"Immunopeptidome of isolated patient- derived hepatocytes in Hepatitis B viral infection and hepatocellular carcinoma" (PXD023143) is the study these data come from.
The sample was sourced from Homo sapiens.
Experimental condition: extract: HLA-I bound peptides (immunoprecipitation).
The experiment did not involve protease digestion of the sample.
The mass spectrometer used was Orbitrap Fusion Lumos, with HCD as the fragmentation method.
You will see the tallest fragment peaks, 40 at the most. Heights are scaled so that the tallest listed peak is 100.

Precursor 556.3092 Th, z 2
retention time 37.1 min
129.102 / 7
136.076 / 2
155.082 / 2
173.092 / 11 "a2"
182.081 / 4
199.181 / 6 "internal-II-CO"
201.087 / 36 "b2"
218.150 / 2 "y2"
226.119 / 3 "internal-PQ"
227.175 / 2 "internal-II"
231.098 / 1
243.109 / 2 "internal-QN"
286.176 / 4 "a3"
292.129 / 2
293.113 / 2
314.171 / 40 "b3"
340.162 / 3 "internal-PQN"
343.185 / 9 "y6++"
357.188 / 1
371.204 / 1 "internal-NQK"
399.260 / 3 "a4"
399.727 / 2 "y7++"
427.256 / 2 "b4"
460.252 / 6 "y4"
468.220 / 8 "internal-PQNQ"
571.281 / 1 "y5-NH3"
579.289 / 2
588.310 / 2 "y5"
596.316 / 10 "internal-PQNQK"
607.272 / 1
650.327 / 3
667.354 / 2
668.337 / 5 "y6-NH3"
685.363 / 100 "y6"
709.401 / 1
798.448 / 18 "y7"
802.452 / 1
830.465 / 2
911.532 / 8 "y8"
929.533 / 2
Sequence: AEIIPQNQKA
Match confidence: near certain
PTMs: none
Calculated monoisotopic mass: 1110.6033 Da
Intensity explained: 89%
Bond coverage: 6 of 9
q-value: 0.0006
Source protein: ATP synthase peripheral stalk subunit d, mitochondrial (ATP5PD, O75947)
Protein positions: 17-26
Taxon: Homo sapiens
Observed mass: 1110.604 Da
Order not fixed by the main ion series: A1-E2, N7-Q8, K9-A10